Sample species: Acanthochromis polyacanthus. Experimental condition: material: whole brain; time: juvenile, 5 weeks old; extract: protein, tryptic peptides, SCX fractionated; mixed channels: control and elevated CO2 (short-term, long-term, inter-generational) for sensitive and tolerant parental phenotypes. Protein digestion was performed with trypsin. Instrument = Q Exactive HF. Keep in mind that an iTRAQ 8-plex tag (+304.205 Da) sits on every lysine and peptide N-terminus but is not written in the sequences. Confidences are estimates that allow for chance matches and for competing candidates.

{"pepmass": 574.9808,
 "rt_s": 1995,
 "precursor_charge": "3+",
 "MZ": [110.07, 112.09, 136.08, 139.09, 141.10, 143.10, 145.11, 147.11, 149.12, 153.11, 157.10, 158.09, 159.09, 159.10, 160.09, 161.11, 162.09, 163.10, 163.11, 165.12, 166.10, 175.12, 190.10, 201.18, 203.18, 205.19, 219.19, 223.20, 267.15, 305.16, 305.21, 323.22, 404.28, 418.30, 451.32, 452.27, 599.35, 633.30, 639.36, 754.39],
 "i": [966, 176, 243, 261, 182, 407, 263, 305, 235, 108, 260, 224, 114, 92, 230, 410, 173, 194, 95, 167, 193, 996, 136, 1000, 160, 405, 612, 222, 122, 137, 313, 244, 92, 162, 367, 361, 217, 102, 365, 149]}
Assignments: 175.12 = y_1; 639.36 = y_5; 754.39 = y_6; 599.35 = b_2; 158.09 = y_1-NH3; 305.16 = y_2-NH3; 112.09 = imm(R-NH3); 305.21 = intact tag
Best match: FFVDRDGFLFR
Probability: 99%
Mods: only the fixed ones
Source protein: Potassium channel tetramerisation domain containing 12b (A0A3Q1G2T7)
Order not fixed by the main ion series: F1-F2, V3-R5, G7-F10